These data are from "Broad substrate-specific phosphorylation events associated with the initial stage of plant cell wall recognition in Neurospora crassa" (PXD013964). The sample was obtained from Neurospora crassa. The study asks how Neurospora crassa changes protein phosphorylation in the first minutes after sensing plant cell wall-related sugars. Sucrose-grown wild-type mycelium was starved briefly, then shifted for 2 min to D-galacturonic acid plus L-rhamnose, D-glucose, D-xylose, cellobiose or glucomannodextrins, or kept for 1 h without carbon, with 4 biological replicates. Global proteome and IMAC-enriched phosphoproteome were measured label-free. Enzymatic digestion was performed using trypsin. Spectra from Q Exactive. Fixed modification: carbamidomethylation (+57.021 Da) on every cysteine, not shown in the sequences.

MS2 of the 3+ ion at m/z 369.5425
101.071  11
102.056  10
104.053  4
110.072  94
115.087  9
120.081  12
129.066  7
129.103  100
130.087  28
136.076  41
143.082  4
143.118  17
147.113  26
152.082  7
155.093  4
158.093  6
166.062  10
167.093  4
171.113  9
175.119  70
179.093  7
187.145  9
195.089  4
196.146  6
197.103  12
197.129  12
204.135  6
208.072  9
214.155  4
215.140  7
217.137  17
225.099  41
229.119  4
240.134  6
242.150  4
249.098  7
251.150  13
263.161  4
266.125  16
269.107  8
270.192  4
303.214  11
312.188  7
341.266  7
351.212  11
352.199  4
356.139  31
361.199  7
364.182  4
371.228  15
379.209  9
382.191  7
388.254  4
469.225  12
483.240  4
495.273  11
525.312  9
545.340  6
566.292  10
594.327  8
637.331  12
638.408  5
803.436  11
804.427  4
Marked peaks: 147.11: y1 +K, 388.25: y3 +QL, 525.31: y4 +H, 263.16: y4++, 638.41: y5 +I, 225.10: b2 +SH, 356.14: b3 +M, 469.23: b4 +L, 129.10: y1-H2O, 130.09: y1-NH3, 371.23: y3-NH3, 197.10: a2, 379.21: int IHQ, 382.19: int HML, 495.27: int HMLI, 101.07: Imm-Q, 104.05: Imm-M, 110.07: Imm-H
Possible sequences: {"SHMLIHQLK": 0.99}
Modifications: none
Chemical formula: C49H83N15O12S
Calculated mass: 1105.6066 Da
Intensity explained: 48%
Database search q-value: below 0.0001
Precursor neutral mass: 1105.606 Da
Residues whose order the peaks leave open: S1-H2, Q7-L8